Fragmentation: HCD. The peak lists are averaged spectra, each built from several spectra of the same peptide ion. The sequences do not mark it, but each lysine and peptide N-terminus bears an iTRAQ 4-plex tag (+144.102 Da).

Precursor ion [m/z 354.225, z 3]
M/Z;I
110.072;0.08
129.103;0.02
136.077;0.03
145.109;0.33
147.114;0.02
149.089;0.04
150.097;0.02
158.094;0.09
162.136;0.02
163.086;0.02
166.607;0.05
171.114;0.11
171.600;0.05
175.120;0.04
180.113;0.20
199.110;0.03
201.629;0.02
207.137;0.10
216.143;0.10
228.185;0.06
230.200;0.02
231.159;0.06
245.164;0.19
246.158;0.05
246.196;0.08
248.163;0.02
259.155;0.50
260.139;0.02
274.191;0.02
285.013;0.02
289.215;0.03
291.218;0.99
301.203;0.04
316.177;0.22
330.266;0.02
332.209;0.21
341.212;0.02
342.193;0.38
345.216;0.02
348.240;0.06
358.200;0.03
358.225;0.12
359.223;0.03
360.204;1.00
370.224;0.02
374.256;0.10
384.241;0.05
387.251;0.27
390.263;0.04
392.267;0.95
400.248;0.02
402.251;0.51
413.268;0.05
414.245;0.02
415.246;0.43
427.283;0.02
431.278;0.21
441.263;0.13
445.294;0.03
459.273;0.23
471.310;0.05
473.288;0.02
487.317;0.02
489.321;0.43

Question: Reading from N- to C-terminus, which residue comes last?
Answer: K, lysine.

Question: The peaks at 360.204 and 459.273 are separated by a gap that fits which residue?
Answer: A residue mass of 99.068, that of valine (V), matches the observed gap of 99.069.

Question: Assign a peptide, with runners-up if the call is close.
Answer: NTVIPTK [99%]

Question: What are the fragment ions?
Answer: 145.109 intact tag, 171.114 int. PT-CO, 199.110 int. PT, 231.159 a1, 245.164 y3 2+, 259.155 b1, 274.191 y1-NH3, 291.218 y1, 332.209 a2, 342.193 b2-H2O, 360.204 b2, 374.256 y2-H2O, 392.267 y2, 431.278 a3, 441.263 b3-H2O, 459.273 b3, 471.310 y3-H2O, 489.321 y3